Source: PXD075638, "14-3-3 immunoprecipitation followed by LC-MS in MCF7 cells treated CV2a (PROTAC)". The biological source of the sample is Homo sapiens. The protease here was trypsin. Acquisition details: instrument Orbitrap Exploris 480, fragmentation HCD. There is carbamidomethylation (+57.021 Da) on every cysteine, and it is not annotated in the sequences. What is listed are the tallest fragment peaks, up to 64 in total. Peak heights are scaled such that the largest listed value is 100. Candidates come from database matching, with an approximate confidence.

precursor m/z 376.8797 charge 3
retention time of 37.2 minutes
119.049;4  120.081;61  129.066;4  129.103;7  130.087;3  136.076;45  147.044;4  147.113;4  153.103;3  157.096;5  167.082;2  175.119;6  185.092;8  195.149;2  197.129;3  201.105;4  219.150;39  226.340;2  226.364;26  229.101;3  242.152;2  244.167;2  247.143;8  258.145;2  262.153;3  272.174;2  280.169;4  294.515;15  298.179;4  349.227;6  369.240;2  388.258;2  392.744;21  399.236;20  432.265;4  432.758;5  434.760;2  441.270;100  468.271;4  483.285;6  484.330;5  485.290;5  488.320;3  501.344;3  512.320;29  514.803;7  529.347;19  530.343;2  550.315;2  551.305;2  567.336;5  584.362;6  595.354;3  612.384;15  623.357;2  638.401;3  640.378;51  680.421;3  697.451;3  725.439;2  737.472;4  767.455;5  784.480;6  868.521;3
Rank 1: YPMVHLLQK (strong, 90%)
Modified residues: none | Molecular formula: C53H85N13O12S | Precursor error: +1.0 ppm | Intensity explained: 14% | Protein match: C-myc promoter-binding protein (DENND4A, Q7Z401) | Protein positions: 1746-1754 | Taxon: Homo sapiens | Order not fixed by the main ion series: L7-Q8
Marked peaks:
147.113 y1
388.258 y3
501.344 y4
638.401 y5
737.472 y6
369.240 y6(2+)
868.521 y7
434.760 y7(2+)
483.285 y8(2+)
129.103 y1-H2O
130.087 y1-NH3
258.145 y2-NH3
136.076 imm Y